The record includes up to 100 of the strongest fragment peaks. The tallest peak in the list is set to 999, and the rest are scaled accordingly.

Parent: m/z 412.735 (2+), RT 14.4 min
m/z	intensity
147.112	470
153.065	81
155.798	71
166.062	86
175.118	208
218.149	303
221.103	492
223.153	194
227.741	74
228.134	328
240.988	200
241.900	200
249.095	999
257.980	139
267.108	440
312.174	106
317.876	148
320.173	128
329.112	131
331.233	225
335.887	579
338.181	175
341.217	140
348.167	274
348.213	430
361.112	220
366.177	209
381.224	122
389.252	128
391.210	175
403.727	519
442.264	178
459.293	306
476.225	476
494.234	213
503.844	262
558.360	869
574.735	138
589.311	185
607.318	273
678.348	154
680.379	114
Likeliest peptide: EHVQLAK [confident]
Modified residues: none | Matched intensity: 64% | Bond coverage: 6 of 6 | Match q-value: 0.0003
Peak assignments:
mz,ion
147.112,y1
218.149,y2
228.134,internal VQ
249.095,b2-H2O
267.108,b2
331.233,y3
338.181,a3
341.217,internal VQL
348.167,b3-H2O
348.213,y6²⁺
366.177,b3
403.727,precursor-H2O²⁺
442.264,y4-NH3
459.293,y4
476.225,b4-H2O
494.234,b4
558.360,y5
589.311,b5-H2O
607.318,b5
678.348,b6

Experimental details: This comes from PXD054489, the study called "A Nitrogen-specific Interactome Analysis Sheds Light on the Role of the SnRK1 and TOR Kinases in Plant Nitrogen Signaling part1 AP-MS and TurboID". The specimen is from Arabidopsis thaliana. Conditions of this sample: strain: PSB-D cell culture; material: cell suspension culture cells. Digestion enzyme: trypsin. Spectra from Q Exactive.